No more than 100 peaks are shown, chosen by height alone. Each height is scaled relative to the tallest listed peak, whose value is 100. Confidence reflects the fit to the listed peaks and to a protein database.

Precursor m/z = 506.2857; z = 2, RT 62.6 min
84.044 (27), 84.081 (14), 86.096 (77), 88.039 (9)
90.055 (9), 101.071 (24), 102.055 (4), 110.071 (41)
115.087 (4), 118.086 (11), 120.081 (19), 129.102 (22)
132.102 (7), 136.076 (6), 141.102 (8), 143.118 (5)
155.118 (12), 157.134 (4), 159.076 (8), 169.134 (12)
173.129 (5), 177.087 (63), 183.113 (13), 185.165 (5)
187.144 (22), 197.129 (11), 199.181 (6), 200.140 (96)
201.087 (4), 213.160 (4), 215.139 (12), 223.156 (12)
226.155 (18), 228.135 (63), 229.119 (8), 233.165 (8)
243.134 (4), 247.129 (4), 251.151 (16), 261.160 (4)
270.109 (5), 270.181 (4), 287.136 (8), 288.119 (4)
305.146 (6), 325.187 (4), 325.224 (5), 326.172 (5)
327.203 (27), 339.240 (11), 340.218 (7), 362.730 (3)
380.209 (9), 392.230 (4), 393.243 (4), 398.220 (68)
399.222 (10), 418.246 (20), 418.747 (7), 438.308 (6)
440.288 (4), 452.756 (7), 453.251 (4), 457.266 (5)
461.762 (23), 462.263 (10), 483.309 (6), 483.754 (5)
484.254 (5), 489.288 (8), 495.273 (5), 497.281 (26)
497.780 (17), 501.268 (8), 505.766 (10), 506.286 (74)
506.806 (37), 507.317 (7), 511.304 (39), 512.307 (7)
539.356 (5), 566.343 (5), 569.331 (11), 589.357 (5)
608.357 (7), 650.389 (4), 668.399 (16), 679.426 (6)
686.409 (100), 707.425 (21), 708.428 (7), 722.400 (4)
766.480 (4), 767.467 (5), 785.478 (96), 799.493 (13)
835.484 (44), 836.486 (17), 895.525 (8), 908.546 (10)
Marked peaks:
  86.096 imm(L/I)
  506.286 p²⁺
  398.220 b3
  177.087 y2
  835.484 b7
  110.071 imm(H)
  511.304 b4
  84.044 imm(Q-NH3)
  497.281 p-H2O²⁺
  101.071 imm(Q)
  461.762 b8²⁺
  707.425 b6
  418.246 b7²⁺
  120.081 imm(F)
  836.486 b7+i
  497.780 p-H2O²⁺+i
  399.222 b3+i
  462.263 b8²⁺+i
  90.055 y1
  380.209 b3-H2O
  233.165 a2
  287.136 y3-H2O
  159.076 y2-H2O
  501.268 y5
  512.307 b4+i
  708.428 b6+i
  608.357 b5
  418.747 b7²⁺+i
  452.756 b8-H2O²⁺
  483.309 a4
  305.146 y3
  679.426 a6
  325.187 internal PVQ
  453.251 b8-NH3²⁺
  261.160 b2
  288.119 y3-NH3
Candidate peptides:
1) FLHIPVQSA (confidence 0.99)
Modified residues: none
Molecular formula: C48H74N12O12
Theoretical neutral mass: 1010.5549 Da
Error: +1.9 ppm
Backbone bonds with an ion: 7 of 8
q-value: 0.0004
Source protein: Threonylcarbamoyladenosine tRNA methylthiotransferase (CDKAL1, Q5VV42)
Residues: 317-325
Taxon: Homo sapiens
Neutral mass: 1010.557 Da
Order taken from the database: F1-L2

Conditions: Derived from Homo sapiens. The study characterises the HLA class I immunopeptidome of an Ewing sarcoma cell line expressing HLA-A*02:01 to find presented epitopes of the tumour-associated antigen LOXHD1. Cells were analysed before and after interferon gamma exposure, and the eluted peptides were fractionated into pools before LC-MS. Conditions of this sample: run type: fraction series; strain: SK-N-MC expressing HLA-A*02:01; material: cells; health: Ewing sarcoma; treatment: interferon gamma; dose: 100 IU/mL; time: 24 h; extract: HLA class I peptides (bb7.2 immunoprecipitation); fraction: 1. Proteolytic digestion was not part of the sample preparation. The mass spectrometer used was Orbitrap Fusion, with HCD as the fragmentation method.